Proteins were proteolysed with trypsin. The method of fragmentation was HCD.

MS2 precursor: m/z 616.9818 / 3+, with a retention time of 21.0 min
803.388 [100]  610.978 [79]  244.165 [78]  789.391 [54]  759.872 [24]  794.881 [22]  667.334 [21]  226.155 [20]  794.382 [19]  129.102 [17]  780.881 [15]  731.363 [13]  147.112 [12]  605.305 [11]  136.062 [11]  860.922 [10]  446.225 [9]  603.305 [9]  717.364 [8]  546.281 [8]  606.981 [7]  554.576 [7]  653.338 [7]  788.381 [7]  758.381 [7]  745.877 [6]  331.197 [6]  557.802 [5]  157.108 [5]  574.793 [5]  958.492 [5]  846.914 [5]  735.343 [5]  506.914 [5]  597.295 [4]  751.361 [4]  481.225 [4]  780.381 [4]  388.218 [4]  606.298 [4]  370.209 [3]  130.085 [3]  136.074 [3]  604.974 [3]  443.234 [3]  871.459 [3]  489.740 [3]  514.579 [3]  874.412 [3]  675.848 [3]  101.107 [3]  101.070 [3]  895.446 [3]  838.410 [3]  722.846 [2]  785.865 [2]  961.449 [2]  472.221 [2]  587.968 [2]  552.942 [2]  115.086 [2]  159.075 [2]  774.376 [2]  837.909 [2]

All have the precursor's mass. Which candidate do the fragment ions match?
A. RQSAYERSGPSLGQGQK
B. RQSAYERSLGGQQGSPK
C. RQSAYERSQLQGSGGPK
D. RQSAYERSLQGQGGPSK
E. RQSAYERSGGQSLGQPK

It's B: RQSAYERSLGGQQGSPK.

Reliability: almost certain, 99%
Annotated peaks:
101.070  immonium Q
101.107  immonium K
129.102  y1-H2O
130.085  y1-NH3
136.074  immonium Y
147.112  y1
159.075  int. SA
226.155  y2-H2O
244.165  y2
331.197  y3
370.209  y4-H2O
388.218  y4
443.234  b4
446.225  b7²⁺
481.225  b8-NH3²⁺
489.740  b8²⁺
546.281  b9²⁺
557.802  y11²⁺
574.793  b10²⁺
603.305  b11²⁺
606.298  b5
610.978  parent-H2O³⁺
667.334  b12²⁺
722.846  b13-NH3²⁺
731.363  b13²⁺
735.343  b6
751.361  b14-NH3²⁺
758.381  y8
759.872  b14²⁺
774.376  y15-NH3²⁺
794.382  b15-H2O²⁺
794.881  b15-NH3²⁺
803.388  b15²⁺
837.909  y16-H2O²⁺
838.410  y16-NH3²⁺
846.914  y16²⁺
871.459  y9
874.412  b7-NH3
958.492  y10
961.449  b8-NH3